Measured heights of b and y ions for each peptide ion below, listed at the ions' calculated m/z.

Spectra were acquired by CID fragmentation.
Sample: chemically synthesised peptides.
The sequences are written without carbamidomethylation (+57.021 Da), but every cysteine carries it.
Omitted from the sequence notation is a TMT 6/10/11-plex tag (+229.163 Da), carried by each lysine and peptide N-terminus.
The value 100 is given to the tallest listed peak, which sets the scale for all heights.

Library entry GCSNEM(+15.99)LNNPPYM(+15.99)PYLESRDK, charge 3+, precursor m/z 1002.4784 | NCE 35
376.276	38	y1
618.843	25	y8²⁺
777.340	25	b5
870.945	100	y12²⁺
924.375	12	b6
976.562	12	y6
984.988	38	y14²⁺
1236.679	25	y8
1265.545	50	b9
1315.580	38	b20²⁺

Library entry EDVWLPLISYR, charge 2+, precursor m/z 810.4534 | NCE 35
338.182	2	y2
359.213	18	b1
425.214	6	y3
431.263	1	y7²⁺
474.240	100	b2
524.303	3	y8²⁺
538.298	4	y4
573.308	34	b3
631.351	2	y10²⁺
651.382	4	y5
748.435	61	y6
759.387	47	b4
861.519	25	y7
872.472	74	b5
969.524	6	b6
1047.599	47	y8
1082.608	14	b7
1146.667	83	y9
1195.692	14	b8
1261.694	21	y10
1282.724	3	b9
1445.788	5	b10

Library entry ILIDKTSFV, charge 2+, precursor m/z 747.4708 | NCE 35
343.254	31	b1
456.338	27	b2
521.357	25	b5²⁺
569.422	22	b3
571.881	32	b6²⁺
615.397	51	b7²⁺
684.449	100	b4
688.931	80	b8²⁺
810.492	86	y5
925.519	34	y6
1038.603	31	y7
1041.707	1	b5
1151.687	54	y8